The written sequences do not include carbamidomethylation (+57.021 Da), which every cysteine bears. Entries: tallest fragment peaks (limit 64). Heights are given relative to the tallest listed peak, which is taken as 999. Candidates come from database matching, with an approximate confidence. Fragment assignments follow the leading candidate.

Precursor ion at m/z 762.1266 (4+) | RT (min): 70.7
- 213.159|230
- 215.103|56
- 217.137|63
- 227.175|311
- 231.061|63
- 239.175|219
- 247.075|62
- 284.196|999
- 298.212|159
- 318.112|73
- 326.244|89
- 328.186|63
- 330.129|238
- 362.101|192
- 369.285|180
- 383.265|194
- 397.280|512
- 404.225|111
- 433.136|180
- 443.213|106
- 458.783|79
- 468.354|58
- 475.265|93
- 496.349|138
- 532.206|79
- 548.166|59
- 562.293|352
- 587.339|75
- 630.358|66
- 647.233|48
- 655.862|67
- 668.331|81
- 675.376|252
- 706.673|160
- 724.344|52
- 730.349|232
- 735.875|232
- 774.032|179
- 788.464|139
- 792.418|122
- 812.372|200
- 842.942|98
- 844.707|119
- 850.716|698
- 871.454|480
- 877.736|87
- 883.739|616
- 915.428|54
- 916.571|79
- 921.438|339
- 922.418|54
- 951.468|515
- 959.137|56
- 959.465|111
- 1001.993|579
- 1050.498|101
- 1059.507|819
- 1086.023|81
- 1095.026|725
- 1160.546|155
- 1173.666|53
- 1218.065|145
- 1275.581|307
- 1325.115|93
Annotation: 213.159 (int. LV), 215.103 (int. VD), 227.175 (int. IL), 231.061 (int. DD), 247.075 (int. DM), 284.196 (b3), 298.212 (int. AIL), 318.112 (int. DMA), 326.244 (int. ILV), 328.186 (int. LVD), 330.129 (int. VDD), 362.101 (int. DDM), 369.285 (a4), 397.280 (b4), 404.225 (y4), 433.136 (int. DDMA), 443.213 (int. LVDD), 458.783 (y9²⁺), 468.354 (a5), 475.265 (y5), 496.349 (b5), 562.293 (y6), 587.339 (y12²⁺), 655.862 (y13²⁺), 668.331 (y19³⁺), 675.376 (y7), 706.673 (y20³⁺), 730.349 (y21³⁺), 735.875 (y14²⁺), 774.032 (y22³⁺), 788.464 (y8), 792.418 (y15²⁺), 812.372 (y23³⁺), 842.942 (y16²⁺), 850.716 (y24³⁺), 871.454 (y17²⁺), 883.739 (y25³⁺), 921.438 (y26³⁺), 951.468 (y18²⁺), 959.137 (y27³⁺), 959.465 (y27³⁺ 13C), 1001.993 (y19²⁺), 1050.498 (y20-H2O²⁺), 1059.507 (y20²⁺), 1086.023 (y21-H2O²⁺), 1095.026 (y21²⁺), 1160.546 (y22²⁺), 1173.666 (y12), 1218.065 (y23²⁺), 1275.581 (y24²⁺), 1325.115 (y25²⁺)
Plausible peptides:
#1 VAILVDDMADTCGTICHAADKLLSAGATR	0.99
PTMs: only the fixed ones
Bond coverage: 22 of 28
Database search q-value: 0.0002
Protein's organism: Homo sapiens
Observed mass: 3044.477 Da
Order taken from the database: V1-A2, A18-D20, G26-R29

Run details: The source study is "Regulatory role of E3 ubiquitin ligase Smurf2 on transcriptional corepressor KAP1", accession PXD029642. Sample source (organism): Homo sapiens. Sample conditions: strain: HEK293T; material: cells; genotype: FLAG-KAP1 overexpression. For digestion, trypsin was used. How were the spectra acquired? On Q Exactive, using HCD.